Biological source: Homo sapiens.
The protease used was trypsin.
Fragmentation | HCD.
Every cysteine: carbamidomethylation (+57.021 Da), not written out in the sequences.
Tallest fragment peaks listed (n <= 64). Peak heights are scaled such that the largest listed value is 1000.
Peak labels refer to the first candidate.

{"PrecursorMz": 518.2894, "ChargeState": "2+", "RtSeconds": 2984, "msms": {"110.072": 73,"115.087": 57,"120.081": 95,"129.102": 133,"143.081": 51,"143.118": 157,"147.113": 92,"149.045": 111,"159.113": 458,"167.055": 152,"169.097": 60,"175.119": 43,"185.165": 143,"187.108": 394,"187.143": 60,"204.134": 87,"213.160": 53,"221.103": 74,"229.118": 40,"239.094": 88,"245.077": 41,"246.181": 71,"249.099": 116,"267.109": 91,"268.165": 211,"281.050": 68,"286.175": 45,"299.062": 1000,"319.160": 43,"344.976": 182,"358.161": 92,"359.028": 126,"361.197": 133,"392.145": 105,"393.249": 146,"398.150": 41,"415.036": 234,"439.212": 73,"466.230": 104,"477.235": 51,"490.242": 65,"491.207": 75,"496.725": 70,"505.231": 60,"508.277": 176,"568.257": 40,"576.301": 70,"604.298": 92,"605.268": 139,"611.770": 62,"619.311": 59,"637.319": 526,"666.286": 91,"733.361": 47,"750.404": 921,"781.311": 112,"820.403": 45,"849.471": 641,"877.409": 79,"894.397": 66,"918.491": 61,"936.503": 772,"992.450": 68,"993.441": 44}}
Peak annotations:
F immonium	120.081
y1-H2O	129.102
y1	147.113
a2	159.113
b2-H2O	169.097
int VI-CO	185.165
b2	187.108
int VI	213.160
int Q(+0.98)D	245.077
y2	246.181
b3-H2O	268.165
b3	286.175
y5^2	319.160
int IQ(+0.98)D	358.161
int Q(+0.98)DF	392.145
y3	393.249
int IQ(+0.98)DF	505.231
y4	508.277
y5-H2O	619.311
y5	637.319
y6	750.404
y7	849.471
y8-H2O	918.491
y8	936.503
Proposed sequence: VSVIQ(+0.98)DFVK
Estimated confidence: 99%
Mods: deamidation on Q5; Calculated monoisotopic mass: 1034.5648 Da; Intensity explained: 55%; Taxon: Homo sapiens; Order not fixed by the main ion series: none